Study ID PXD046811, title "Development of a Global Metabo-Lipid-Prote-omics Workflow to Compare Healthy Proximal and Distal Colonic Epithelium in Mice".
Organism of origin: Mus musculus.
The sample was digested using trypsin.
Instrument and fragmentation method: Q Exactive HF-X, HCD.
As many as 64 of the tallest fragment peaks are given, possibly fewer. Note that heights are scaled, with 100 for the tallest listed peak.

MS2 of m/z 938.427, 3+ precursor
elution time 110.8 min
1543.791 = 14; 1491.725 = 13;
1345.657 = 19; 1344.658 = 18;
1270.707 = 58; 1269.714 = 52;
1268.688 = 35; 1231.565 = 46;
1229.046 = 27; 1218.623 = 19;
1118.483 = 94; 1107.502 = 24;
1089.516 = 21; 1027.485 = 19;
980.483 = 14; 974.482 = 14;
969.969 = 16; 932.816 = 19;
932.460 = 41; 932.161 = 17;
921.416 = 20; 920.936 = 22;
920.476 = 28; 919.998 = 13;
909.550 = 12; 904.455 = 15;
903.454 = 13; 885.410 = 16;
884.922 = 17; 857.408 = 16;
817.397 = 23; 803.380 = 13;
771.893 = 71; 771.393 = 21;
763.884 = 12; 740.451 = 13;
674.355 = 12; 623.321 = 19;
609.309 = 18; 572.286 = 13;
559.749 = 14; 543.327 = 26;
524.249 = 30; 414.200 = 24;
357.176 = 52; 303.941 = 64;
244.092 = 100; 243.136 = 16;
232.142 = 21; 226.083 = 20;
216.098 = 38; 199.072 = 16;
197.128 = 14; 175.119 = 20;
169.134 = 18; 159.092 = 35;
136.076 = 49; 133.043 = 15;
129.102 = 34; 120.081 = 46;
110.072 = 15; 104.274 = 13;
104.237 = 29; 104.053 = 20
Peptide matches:
* NELGWC[Carbamidomethyl]DVAYNFLIGEDGHVYEGR [0.99]
Modified residues: carbamidomethylation on C6
Molecular formula: C125H177N33O40S
Cleavages seen: 17 of 23
Organism: Mus musculus
Neutral mass: 2812.259 Da
Identified fragments: 175.119 y1 | 232.142 y2 | 524.249 y4 | 623.321 y5 | 817.397 y7 | 1118.483 y10 | 559.749 y10 2+ | 1231.565 y11 | 1344.658 y12 | 1491.725 y13 | 803.380 y14 2+ | 884.922 y15 2+ | 969.969 y17 2+ | 1027.485 y18 2+ | 1107.502 y19 2+ | 1229.046 y21 2+ | 244.092 b2 | 357.176 b3 | 414.200 b4 | 226.083 b2-H2O | 216.098 a2 | 243.136 int. EL | 110.072 Imm-H | 120.081 Imm-F | 133.043 Imm-C(cam) | 136.076 Imm-Y | 159.092 Imm-W | 1345.657 y12 isotope